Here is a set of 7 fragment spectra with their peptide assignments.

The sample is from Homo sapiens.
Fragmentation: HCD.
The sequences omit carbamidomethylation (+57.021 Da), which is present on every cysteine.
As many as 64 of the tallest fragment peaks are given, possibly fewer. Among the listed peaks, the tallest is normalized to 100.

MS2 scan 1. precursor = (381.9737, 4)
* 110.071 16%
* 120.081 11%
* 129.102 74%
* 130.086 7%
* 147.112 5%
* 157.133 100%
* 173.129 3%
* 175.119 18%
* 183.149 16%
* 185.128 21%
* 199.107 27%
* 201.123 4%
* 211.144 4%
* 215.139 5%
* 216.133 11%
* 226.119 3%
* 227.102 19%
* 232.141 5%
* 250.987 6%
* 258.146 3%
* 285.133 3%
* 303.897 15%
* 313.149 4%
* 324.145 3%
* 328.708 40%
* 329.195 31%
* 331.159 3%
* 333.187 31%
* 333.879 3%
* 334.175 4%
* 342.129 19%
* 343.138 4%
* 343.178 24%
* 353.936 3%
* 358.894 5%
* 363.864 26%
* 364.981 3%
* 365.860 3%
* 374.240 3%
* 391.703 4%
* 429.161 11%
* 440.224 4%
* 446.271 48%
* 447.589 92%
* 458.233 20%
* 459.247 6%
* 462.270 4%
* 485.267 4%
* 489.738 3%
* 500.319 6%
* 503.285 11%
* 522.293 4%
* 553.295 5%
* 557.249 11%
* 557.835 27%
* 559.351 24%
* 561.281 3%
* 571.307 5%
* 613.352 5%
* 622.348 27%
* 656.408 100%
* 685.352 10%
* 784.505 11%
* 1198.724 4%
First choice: ALPEDSKKPLLTGR - secure
Ions assigned:
m/z 656.408: y6
m/z 157.133: a2
m/z 447.589: y12^3
m/z 446.271: y4
m/z 328.708: y6^2
m/z 333.187: y3
m/z 557.835: y10^2
m/z 199.107: int PE-CO
m/z 622.348: y11^2
m/z 559.351: y5
m/z 185.128: b2
m/z 342.129: int PED
m/z 227.102: int PE
m/z 175.119: y1
m/z 183.149: int LP-CO
m/z 784.505: y7
m/z 429.161: int PEDS
m/z 216.133: int SK
m/z 685.352: int PEDSKK
m/z 500.319: y9^2
m/z 613.352: y11-H2O^2
m/z 232.141: y2
m/z 215.139: int LT
m/z 211.144: int LP
m/z 313.149: int DSK-H2O
m/z 331.159: int DSK
m/z 333.879: y9^3

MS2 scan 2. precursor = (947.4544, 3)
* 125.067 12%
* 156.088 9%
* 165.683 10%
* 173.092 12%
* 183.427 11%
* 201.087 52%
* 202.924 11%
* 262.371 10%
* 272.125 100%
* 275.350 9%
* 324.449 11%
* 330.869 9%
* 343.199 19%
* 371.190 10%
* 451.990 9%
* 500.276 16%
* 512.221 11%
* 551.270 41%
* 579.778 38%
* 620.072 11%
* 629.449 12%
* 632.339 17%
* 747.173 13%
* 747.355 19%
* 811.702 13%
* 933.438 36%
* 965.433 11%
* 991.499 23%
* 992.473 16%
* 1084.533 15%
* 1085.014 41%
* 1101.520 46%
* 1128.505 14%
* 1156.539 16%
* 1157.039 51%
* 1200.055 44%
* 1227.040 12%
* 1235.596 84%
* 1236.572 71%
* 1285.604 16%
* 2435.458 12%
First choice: AEAVASGSGEPREEAGALGPAWDESQLR - probable
Ions assigned:
m/z 272.125: b3
m/z 1235.596: y24^2
m/z 201.087: b2
m/z 1101.520: y9
m/z 1200.055: y23^2
m/z 551.270: y9^2
m/z 579.778: y10^2
m/z 933.438: y7
m/z 991.499: y18^2
m/z 747.355: y6
m/z 343.199: a4
m/z 632.339: y5
m/z 1156.539: y22^2
m/z 1084.533: y20^2
m/z 173.092: a2
m/z 371.190: b4

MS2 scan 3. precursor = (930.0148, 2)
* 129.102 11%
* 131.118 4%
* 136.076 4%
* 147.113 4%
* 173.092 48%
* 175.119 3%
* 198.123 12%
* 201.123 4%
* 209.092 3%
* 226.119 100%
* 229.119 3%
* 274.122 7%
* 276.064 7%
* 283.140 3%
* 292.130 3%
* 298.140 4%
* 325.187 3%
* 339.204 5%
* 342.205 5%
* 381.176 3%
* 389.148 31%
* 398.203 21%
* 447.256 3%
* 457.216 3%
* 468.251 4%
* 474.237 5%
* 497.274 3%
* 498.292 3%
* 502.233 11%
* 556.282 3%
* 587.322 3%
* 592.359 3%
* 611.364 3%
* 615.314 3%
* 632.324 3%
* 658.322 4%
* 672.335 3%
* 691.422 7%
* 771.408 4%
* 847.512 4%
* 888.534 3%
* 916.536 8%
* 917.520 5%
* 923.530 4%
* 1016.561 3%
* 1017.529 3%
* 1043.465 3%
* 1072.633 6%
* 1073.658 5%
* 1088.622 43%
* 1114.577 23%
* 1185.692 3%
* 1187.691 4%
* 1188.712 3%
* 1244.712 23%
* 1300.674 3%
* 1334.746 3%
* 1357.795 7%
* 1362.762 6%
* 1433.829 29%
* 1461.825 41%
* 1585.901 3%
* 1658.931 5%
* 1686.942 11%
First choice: LCDLLGVPRPQLVPQPG - secure
Ions assigned:
m/z 226.119: int PQ
m/z 173.092: y2
m/z 1088.622: y10
m/z 1461.825: b13
m/z 389.148: b3
m/z 1433.829: a13
m/z 1244.712: y12
m/z 398.203: y4
m/z 198.123: int PQ-CO
m/z 502.233: b4
m/z 1686.942: b15
m/z 1357.795: y13
m/z 274.122: b2
m/z 276.064: int CD
m/z 691.422: int PRPQLV
m/z 1362.762: b12
m/z 474.237: a4
m/z 342.205: int DLL
m/z 1658.931: a15
m/z 339.204: int PQL
m/z 771.408: b7
m/z 1187.691: y11
m/z 201.123: int DL-CO
m/z 229.119: int DL
m/z 381.176: y4-NH3
m/z 587.322: a5
m/z 615.314: b5
m/z 283.140: y3-H2O
m/z 1585.901: y15
m/z 325.187: int VPQ
m/z 672.335: b6
m/z 592.359: int PRPQL
m/z 497.274: y5

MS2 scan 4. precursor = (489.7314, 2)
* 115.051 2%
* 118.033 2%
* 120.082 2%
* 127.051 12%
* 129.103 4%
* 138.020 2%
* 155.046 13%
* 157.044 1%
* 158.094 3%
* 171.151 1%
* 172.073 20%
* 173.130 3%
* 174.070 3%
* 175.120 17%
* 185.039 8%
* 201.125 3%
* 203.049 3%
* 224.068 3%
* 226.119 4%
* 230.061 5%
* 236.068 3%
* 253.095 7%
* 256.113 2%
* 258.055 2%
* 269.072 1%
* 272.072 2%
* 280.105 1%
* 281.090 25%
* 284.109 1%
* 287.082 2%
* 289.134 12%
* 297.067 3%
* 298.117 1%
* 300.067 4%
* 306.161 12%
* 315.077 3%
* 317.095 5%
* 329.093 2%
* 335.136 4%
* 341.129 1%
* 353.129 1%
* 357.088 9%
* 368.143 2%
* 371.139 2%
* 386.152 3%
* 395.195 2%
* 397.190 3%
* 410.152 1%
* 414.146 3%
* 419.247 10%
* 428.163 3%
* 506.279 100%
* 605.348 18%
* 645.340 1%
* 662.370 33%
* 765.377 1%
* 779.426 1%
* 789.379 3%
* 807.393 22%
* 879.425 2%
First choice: (+42.01)-NCGVSIMR - secure
Ions assigned:
m/z 506.279: y4
m/z 662.370: y6
m/z 605.348: y5
m/z 175.120: y1
m/z 306.161: y2
m/z 289.134: y2-NH3
m/z 419.247: y3
m/z 357.088: b3-NH3
m/z 317.095: b2
m/z 300.067: b2-NH3
m/z 158.094: y1-NH3
m/z 173.130: int SI-CO
m/z 201.125: int SI
m/z 645.340: y6-NH3

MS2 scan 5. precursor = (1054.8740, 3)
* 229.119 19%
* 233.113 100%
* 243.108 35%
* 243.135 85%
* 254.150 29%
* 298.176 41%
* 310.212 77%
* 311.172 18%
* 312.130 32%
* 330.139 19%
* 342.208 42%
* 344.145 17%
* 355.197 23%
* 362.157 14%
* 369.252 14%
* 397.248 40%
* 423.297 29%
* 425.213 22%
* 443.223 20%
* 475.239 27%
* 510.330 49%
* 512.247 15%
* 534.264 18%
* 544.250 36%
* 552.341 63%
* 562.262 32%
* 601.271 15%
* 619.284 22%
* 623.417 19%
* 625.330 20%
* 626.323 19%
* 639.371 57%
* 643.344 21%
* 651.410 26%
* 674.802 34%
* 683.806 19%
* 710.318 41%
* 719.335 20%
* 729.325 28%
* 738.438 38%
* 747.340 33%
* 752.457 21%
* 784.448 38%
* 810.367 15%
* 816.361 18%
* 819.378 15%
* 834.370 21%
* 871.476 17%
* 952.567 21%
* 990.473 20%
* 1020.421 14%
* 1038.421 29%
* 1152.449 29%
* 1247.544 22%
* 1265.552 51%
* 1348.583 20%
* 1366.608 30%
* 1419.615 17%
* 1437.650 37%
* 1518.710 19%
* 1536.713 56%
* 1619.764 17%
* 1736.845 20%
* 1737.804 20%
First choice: GGLGGGYGGASGM(+15.99)GGITAVTVNQSLLSPLVLEVD - probable
Ions assigned:
m/z 233.113: y2
m/z 310.212: int PLV
m/z 552.341: int PLVLE
m/z 1536.713: b19
m/z 1265.552: b16
m/z 298.176: int LSP
m/z 397.248: int SPLV
m/z 784.448: y7
m/z 1437.650: b18
m/z 544.250: b7-H2O
m/z 747.340: b10
m/z 312.130: int NQS-H2O
m/z 562.262: b7
m/z 1366.608: b17
m/z 423.297: int PLVL
m/z 1038.421: b13
m/z 729.325: b10-H2O
m/z 475.239: y4
m/z 651.410: int PLVLEV
m/z 619.284: b8
m/z 1247.544: b16-H2O
m/z 834.370: b11
m/z 1348.583: b17-H2O
m/z 1736.845: b21
m/z 443.223: int TVNQ
m/z 1518.710: b19-H2O
m/z 330.139: int NQS
m/z 816.361: b11-H2O
m/z 534.264: a7
m/z 871.476: y8
m/z 1619.764: b20-H2O
m/z 1419.615: b18-H2O
m/z 344.145: y3-H2O
m/z 601.271: b8-H2O
m/z 362.157: y3
m/z 1020.421: b13-H2O

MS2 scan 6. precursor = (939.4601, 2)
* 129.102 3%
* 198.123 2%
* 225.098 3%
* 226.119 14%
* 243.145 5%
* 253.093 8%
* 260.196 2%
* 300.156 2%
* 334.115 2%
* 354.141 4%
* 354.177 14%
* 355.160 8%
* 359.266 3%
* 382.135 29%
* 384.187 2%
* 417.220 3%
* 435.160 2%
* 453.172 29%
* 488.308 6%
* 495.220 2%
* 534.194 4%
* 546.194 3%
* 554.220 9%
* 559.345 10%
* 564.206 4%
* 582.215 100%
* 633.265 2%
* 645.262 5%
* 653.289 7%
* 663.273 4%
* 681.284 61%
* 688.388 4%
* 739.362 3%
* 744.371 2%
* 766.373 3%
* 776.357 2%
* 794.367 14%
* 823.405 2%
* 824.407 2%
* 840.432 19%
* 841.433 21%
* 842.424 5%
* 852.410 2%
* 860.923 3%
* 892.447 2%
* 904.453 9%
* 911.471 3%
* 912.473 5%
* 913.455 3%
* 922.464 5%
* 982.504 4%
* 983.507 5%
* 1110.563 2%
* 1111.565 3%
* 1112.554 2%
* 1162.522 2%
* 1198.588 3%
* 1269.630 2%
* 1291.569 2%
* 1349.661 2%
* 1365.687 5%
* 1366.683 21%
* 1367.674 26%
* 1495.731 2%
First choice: SAPQQPASQ(+0.98)AAPPTQGQGR - probable
Ions assigned:
m/z 1367.674: y14 M+1
m/z 1366.683: y14
m/z 840.432: y8
m/z 982.504: y10
m/z 911.471: y9
m/z 1198.588: y12
m/z 739.362: y15-NH3^2
m/z 417.220: y4
m/z 1111.565: y11
m/z 384.187: b4
m/z 1269.630: y13
m/z 823.405: y8-NH3
m/z 495.220: b5-NH3
m/z 1349.661: y14-NH3

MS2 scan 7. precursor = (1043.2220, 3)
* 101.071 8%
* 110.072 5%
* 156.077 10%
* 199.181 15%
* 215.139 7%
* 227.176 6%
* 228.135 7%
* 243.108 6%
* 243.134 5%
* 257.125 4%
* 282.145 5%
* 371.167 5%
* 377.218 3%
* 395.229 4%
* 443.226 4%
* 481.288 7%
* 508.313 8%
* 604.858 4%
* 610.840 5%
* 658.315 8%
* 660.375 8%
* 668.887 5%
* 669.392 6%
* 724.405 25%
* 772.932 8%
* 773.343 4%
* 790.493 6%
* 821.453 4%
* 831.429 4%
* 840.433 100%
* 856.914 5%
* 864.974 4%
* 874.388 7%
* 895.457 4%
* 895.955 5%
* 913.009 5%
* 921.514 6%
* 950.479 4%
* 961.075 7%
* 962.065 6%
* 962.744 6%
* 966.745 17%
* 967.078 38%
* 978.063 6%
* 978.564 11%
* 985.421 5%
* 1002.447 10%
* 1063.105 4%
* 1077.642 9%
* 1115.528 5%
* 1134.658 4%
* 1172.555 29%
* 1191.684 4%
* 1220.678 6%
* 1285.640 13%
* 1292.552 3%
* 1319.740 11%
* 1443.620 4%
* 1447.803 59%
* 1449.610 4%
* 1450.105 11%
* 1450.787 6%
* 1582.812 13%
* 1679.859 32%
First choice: LNPRPVLSTVGGQQPPSLIGIQTDSQSSLH via the M+1 peak - probable
Ions assigned:
m/z 840.433: y16^2
m/z 1447.803: b14
m/z 1679.859: y16
m/z 1172.555: y11
m/z 724.405: b14^2
m/z 199.181: int LI-CO
m/z 1582.812: y15
m/z 1285.640: y12
m/z 1319.740: b13
m/z 978.564: b9
m/z 156.077: y1
m/z 1002.447: y9
m/z 1077.642: b10
m/z 772.932: b15^2
m/z 658.315: y6
m/z 660.375: b13^2
m/z 101.071: immonium Q
m/z 508.313: int PPSLI
m/z 874.388: y8
m/z 228.135: b2
m/z 481.288: b4
m/z 243.108: int GGQ
m/z 978.063: b19^2
m/z 921.514: b18^2
m/z 227.176: int LI
m/z 790.493: b7
m/z 913.009: b18-NH3^2
m/z 895.955: y17-NH3^2
m/z 371.167: int GGQQ
m/z 1115.528: y10
m/z 110.072: immonium H
m/z 985.421: y9-NH3
m/z 282.145: int PPS
m/z 773.343: y7
m/z 864.974: b17^2
m/z 395.229: int PPSL
m/z 831.429: y16-H2O^2
m/z 1063.105: b21^2
m/z 821.453: b16^2
m/z 1134.658: b11
m/z 1191.684: b12
m/z 895.457: y17-H2O^2
m/z 443.226: y4
m/z 257.125: int QQ